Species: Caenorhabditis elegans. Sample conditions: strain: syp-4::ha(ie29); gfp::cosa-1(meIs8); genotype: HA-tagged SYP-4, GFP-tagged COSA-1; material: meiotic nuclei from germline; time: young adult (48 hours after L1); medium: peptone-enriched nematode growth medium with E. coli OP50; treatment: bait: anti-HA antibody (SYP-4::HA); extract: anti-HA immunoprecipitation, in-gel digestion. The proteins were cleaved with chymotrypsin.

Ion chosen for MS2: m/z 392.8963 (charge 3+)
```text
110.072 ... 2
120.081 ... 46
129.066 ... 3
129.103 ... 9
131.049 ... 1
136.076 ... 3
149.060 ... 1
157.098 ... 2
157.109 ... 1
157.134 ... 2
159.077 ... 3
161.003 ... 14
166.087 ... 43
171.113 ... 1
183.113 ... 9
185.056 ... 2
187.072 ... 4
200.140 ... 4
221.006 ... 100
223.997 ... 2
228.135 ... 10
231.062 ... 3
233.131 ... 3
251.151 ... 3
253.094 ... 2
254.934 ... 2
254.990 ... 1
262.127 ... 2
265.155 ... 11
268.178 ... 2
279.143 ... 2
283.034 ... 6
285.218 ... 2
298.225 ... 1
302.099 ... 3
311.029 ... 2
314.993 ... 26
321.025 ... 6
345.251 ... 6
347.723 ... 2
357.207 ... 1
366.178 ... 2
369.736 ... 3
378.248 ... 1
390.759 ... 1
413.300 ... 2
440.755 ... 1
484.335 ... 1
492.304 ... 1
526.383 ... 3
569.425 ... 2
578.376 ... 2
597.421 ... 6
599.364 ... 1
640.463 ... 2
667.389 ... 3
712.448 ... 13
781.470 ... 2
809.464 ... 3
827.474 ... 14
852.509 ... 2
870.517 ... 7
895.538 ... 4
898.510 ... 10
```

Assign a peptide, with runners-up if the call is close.
- RKKLADDALF: 0.99

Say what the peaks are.
166.09 is y1 | 413.30 is b3 | 526.38 is b4 | 597.42 is b5 | 712.45 is b6 | 827.47 is b7 | 898.51 is b8 | 268.18 is b2-NH3 | 347.72 is b6-H2O++ | 809.46 is b7-H2O | 440.76 is b8-H2O++ | 569.43 is a5 | 870.52 is a8 | 302.10 is internal ADD | 120.08 is immonium F

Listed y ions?
y1.